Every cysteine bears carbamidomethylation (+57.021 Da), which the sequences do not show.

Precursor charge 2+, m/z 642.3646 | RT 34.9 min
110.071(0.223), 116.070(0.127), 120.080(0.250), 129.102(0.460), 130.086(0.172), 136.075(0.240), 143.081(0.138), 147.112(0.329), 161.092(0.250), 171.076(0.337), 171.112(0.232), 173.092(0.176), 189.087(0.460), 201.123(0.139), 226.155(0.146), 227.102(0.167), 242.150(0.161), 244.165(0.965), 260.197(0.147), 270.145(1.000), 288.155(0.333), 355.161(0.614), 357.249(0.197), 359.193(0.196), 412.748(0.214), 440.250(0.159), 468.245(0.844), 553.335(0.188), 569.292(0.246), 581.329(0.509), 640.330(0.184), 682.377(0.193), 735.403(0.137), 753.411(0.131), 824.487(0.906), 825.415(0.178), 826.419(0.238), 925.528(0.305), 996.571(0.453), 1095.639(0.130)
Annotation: 147.112 is y1, 244.165 is y2, 357.249 is y3, 824.487 is y7, 412.748 is y7++, 925.528 is y8, 996.571 is y9, 1095.639 is y10, 189.087 is b2, 288.155 is b3, 359.193 is b4, 129.102 is y1-H2O, 130.086 is y1-NH3, 226.155 is y2-H2O, 171.076 is b2-H2O, 270.145 is b3-H2O, 161.092 is a2, 171.112 is int. VA, 173.092 is int. AT, 201.123 is int. TV, 227.102 is int. PE, 242.150 is int. QI, 355.161 is int. PEQ, 468.245 is int. PEQI, 581.329 is int. PEQII
Match: STVATPEQIIPK - 99%
Elemental formula: C57H98N14O19
Monoisotopic mass: 1282.7133 Da
Error: +1.1 ppm
Intensity explained: 78%
Bonds covered: 7 of 11
Stretches of unproven order: S1-T2, P6-I9

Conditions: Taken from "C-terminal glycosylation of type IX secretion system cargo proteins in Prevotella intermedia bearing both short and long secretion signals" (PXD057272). Sample origin: Prevotella intermedia ATCC 25611 = DSM 20706. Sample conditions: strain: ATCC 25611; medium: brain-heart infusion and tryptic soy broth with hemin, vitamin K and cysteine; time: 24 h growth. The peptides result from digestion with trypsin. Measurements were performed with Orbitrap Fusion Lumos as the instrument.